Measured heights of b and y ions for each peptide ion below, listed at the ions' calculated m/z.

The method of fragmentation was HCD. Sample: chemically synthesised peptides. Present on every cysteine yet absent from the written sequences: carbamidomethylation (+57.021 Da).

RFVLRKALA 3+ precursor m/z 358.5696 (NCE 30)
203.139	10	y2
304.177	20	b2
336.719	21	b5²⁺
400.766	91	b6²⁺
403.245	21	b3
436.285	100	b7²⁺
459.300	3	y8²⁺
492.827	30	b8²⁺
516.329	7	b4
558.372	4	y5
671.456	3	y6
672.430	5	b5

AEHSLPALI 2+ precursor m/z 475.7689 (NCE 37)
132.102	100	y1
245.186	44	y2
318.161	5	b6²⁺
338.146	53	b3
425.178	81	b4
538.262	78	b5
635.315	19	b6
706.352	45	b7

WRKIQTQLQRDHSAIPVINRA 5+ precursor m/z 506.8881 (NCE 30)
237.145	1	y4²⁺
246.156	1	y2
335.206	62	y6²⁺
360.199	18	y3
471.269	3	b7²⁺
473.283	86	y4
485.272	6	b11³⁺
530.959	32	b12³⁺
539.312	1	y10²⁺
559.969	63	b13³⁺
572.352	32	y5
583.648	100	b14³⁺
596.825	1	y11²⁺
621.343	21	b15³⁺
653.694	1	b16³⁺
669.404	73	y6
727.405	7	b11²⁺
795.934	5	b12²⁺
839.450	2	b13²⁺
874.969	17	b14²⁺
931.511	4	b15²⁺

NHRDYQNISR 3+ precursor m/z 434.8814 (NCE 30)
175.119	18	y1
204.609	5	b3²⁺
252.109	15	b2
262.122	24	b4²⁺
262.151	67	y2
343.654	20	b5²⁺
375.235	46	y3
407.683	33	b6²⁺
464.705	18	b7²⁺
489.278	100	y4
526.268	66	y8²⁺
594.797	42	y9²⁺
617.337	20	y5
686.300	8	b5
780.400	7	y6
928.402	8	b7

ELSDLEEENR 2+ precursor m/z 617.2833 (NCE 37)
175.119	27	y1
243.134	30	b2
289.162	49	y2
330.166	2	b3
395.190	1	y6²⁺
418.204	31	y3
445.193	8	b4
547.247	73	y4
676.290	93	y5
789.374	74	y6
904.401	36	y7
991.433	100	y8
1104.517	2	y9

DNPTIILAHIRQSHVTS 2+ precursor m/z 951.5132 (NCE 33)
230.077	60	b2
428.178	45	b4
541.262	33	b5
654.346	36	b6
658.315	12	y6
681.386	14	y12²⁺
798.934	40	b14²⁺
814.417	60	y7
836.978	50	y15²⁺
838.467	17	b8
848.468	24	b15²⁺
898.992	64	b16²⁺
927.501	57	y8
1064.560	71	y9
1135.597	100	y10
1248.681	93	y11
1361.765	64	y12